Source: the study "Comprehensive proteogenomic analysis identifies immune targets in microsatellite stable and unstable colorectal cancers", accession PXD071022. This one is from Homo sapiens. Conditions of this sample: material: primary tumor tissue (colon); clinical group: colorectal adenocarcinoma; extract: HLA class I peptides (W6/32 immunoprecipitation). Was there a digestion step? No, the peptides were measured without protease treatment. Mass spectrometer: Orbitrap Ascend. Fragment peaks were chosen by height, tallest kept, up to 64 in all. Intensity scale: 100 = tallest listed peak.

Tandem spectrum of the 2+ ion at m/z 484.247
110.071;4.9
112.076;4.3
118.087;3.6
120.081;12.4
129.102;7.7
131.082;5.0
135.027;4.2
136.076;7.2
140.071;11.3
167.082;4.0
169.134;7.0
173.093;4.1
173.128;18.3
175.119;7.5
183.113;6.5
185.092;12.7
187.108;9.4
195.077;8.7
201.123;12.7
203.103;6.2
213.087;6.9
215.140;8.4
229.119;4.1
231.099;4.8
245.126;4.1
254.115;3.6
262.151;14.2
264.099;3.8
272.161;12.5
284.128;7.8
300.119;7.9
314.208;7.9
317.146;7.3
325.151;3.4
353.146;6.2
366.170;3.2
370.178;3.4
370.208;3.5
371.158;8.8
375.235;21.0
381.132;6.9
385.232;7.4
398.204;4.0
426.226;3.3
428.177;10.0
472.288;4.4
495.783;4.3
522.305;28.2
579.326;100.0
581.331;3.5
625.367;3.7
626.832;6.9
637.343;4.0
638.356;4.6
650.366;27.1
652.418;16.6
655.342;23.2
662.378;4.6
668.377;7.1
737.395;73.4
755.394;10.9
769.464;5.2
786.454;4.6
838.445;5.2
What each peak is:
immonium F 120.081
int LS-28 173.128
y1 175.119
int LS-18 183.113
int LS 201.123
a2 203.103
b2-18 213.087
b2 231.099
y2-17 245.126
y2 262.151
b3-18 300.119
int TSAG 317.146
b4-18 371.158
y3 375.235
b5-18 428.177
y4 522.305
y5 579.326
y6 650.366
y7 737.395
y8 838.445
Candidate peptides:
#1 ETSAGFLSR [99%]
Mods: none | Intensity explained: 57% | Bond coverage: 8 of 8 | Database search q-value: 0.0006 | Protein match: ATP-binding cassette sub-family C member 3 (ABCC3, O15438) | Measured neutral mass: 966.479 Da | Order taken from the database: none